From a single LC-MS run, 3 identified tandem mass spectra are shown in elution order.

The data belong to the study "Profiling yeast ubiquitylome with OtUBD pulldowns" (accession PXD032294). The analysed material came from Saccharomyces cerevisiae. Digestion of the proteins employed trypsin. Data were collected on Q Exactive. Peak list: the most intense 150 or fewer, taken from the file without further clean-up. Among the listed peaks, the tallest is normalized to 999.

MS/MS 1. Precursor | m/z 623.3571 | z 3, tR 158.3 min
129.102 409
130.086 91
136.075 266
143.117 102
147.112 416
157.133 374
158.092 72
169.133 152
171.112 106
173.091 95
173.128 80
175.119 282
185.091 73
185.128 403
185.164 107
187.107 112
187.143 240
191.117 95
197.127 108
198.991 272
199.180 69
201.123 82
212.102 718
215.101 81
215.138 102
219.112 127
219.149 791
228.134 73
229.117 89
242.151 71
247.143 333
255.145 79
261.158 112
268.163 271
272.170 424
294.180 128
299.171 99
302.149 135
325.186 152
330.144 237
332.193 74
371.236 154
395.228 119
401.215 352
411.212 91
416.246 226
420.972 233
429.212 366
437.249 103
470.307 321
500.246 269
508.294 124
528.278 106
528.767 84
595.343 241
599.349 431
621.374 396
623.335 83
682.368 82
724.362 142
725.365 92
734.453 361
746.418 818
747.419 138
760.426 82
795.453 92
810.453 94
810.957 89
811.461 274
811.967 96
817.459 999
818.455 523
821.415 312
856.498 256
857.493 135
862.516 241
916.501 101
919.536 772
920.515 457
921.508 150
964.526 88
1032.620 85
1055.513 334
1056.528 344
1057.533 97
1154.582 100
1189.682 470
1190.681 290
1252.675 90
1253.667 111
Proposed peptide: VFATIFPKDDLLLTFK
ID confidence: 0.90
Matched intensity: 21%
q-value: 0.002
Annotation:
  219.149 a2
  1189.682 y10
  147.112 y1
  129.102 y1-H2O
  401.215 b4-H2O
  247.143 b2
  1190.681 y10 iso1
  811.461 y14^2
  595.343 y10^2
  416.246 y7-H2O^2
  294.180 y2
  395.228 y3
  811.967 y14^2 iso1
  130.086 y1-NH3
  964.526 y8

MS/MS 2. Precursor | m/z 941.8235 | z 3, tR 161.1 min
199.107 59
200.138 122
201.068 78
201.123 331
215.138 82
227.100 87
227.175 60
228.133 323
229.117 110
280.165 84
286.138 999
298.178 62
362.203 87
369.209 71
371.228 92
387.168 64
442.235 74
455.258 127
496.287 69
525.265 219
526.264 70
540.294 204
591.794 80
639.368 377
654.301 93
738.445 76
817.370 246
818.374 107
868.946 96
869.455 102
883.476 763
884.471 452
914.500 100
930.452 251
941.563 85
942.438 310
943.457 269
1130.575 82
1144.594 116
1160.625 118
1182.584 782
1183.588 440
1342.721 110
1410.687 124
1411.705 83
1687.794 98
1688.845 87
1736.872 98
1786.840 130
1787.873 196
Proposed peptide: GLDIPTVELVVNYDIPSDPDVFIHR
ID confidence: 0.90
Matched intensity: 51%
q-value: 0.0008
Annotation:
  286.138 b3
  1182.584 y10
  883.476 y7
  884.471 y7 iso1
  1183.588 y10 iso1
  639.368 PTVELV internal
  943.457 y16^2
  540.294 PTVEL internal
  1786.840 y15
  1410.687 y12
  1687.794 y14
  591.794 y10^2
  442.235 y7^2

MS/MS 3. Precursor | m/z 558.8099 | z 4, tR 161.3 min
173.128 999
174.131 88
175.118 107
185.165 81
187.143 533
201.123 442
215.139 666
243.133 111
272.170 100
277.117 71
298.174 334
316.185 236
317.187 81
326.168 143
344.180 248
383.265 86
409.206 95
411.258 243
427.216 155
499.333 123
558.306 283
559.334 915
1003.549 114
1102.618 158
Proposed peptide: ISIVNYFGHVVLDEFVKPR
ID confidence: 0.90
Matched intensity: 34%
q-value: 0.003
Annotation:
  173.128 a2
  201.123 b2
  1102.618 y9
  499.333 y4
  1003.549 y8
  175.118 y1
  272.170 y2
  174.131 a2 iso1
  277.117 EF internal